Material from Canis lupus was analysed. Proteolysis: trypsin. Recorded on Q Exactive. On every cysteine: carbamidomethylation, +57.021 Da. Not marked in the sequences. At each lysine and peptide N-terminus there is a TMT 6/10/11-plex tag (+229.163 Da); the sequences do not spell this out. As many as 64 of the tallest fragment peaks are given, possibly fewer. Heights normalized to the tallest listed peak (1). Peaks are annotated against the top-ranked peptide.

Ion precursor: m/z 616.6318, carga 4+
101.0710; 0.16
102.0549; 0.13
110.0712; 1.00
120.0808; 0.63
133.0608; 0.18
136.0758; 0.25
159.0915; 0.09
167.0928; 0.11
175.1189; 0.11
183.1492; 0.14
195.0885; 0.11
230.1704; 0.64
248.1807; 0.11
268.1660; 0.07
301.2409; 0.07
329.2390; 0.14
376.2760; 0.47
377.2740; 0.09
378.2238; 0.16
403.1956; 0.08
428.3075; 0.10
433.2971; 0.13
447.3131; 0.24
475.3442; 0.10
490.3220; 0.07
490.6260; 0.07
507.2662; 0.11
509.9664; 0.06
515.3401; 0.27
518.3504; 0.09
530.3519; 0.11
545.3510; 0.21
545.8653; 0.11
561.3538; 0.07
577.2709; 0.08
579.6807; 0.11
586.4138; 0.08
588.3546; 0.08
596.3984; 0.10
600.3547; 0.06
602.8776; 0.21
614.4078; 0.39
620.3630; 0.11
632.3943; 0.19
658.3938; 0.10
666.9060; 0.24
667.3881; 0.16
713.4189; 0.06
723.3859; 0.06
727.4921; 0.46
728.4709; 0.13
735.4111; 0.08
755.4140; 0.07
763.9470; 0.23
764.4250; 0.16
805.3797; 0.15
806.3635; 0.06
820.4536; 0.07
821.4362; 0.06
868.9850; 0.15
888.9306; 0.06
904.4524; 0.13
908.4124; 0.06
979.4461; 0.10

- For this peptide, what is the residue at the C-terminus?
  The residue is lysine (K).

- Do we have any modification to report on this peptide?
  The answer is no.

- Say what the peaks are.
  y(1) +K at 376.2760; y(2) +G at 433.2971; y(6)²⁺ at 602.8776; y(7)²⁺ +Q at 666.9060; y(8)³⁺ +H at 490.6260; y(9)²⁺ +G at 763.9470; y(11)³⁺ +PI at 579.6807; b(1) +V at 329.2390; b(2) +V at 428.3075; b(3) +S at 515.3401; b(4) +V at 614.4078; b(5) +L at 727.4921; y(7)-NH3²⁺ at 658.3938; b(4)-H2O at 596.3984; a(1) at 301.2409; a(4) at 586.4138; internal PIG at 268.1660; imm. Q at 101.0710; imm. H at 110.0712; imm. W at 159.0915; tag ion at 230.1704

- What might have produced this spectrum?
  VVSVLPIGHQDWLKGK
Probability correct: 99%

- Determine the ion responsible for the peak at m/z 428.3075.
  Ion b(2) is the peak at m/z 428.3075: the first 2 residues (VV), charge 1+.